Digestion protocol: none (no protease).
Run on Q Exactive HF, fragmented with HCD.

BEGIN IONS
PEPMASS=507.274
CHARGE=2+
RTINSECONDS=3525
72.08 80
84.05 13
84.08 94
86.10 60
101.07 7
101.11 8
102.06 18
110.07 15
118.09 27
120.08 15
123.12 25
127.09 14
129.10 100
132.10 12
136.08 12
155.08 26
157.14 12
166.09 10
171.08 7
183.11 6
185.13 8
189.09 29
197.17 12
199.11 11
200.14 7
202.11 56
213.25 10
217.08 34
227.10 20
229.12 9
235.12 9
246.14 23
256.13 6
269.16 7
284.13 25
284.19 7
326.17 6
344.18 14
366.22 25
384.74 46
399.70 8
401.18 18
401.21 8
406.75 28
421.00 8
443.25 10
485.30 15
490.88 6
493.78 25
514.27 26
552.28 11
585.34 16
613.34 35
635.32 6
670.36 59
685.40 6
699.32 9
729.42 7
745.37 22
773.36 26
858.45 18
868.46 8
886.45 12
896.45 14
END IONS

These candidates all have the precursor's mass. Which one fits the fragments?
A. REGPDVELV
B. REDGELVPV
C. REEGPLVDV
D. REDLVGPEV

Answer: D, REDLVGPEV. Compare the matched b and y ions: 2 for A, 4 for B, 2 for C and 8 for D.

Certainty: near certain, 99%
Assigned peaks:
118.09	y1
344.18	y3
401.21	y4
401.18	b3
514.27	b4
613.34	b5
670.36	b6
896.45	b8
229.12	y2-H2O
326.17	y3-H2O
585.34	a5
868.46	a8
284.13	internal-GPE
72.08	imm V
84.05	imm E-H2O
86.10	imm L/I
102.06	imm E